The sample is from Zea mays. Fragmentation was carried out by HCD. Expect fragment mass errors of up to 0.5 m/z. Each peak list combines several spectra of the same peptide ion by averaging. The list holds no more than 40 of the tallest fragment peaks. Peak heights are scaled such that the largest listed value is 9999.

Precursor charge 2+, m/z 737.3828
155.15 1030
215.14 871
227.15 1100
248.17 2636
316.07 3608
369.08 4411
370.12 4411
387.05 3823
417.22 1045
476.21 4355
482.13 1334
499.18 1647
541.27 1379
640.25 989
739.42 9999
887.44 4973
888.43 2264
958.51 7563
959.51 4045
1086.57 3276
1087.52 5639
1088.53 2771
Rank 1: EAWEAANIIEVTK - very likely
Intensity explained: 59% | Bonds covered: 5 of 12 | Order taken from the database: E1-W3, A6-I9, E10-V11, T12-K13
Fragment matches:
  248.17 y(2)
  369.08 b(3)-H2O
  387.05 b(3)
  476.21 y(4)
  640.25 b(6)-H2O
  887.44 y(8)
  888.43 y(8)+i
  958.51 y(9)
  959.51 y(9)+i
  1087.52 y(10)
  1088.53 y(10)+i